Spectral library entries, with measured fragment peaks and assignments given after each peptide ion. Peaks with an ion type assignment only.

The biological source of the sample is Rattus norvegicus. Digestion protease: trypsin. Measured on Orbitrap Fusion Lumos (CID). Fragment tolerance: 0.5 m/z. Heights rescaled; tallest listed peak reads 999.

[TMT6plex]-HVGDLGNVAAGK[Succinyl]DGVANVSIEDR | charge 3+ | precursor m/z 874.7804
419.1,135 = y3+ / 461.9,122 = b7++ / 511.5,153 = b8++ / 532.3,89 = y4+ / 546.9,149 = b9++ / 582.5,163 = b10++ / 610.7,105 = b11++ / 619.4,536 = y5+ / 718.4,101 = y6+ / 730.4,153 = y13++ /
782.5,427 = b13++ / 832.4,275 = y7+ / 860.7,850 = b15++ / 896.1,390 = b16++ / 903.4,608 = y8+ / 904.4,119 = y8+ M+1 / 953.1,173 = b17++ / 1002.7,999 = b18++ / 1046.2,284 = b19++ / 1059.5,235 = y10+ /
1060.6,110 = y10+ M+1 / 1094.1,336 = b20-H2O++ or b20-NH3++ / 1102.8,478 = b20++ / 1163.7,146 = b10+ / 1167.4,227 = b21++ / 1174.6,361 = y11+ / 1175.8,108 = y11+ M+1 / 1459.8,93 = y13+ / 1460.7,99 = y13+ M+1
Assignment confidence: fairly confident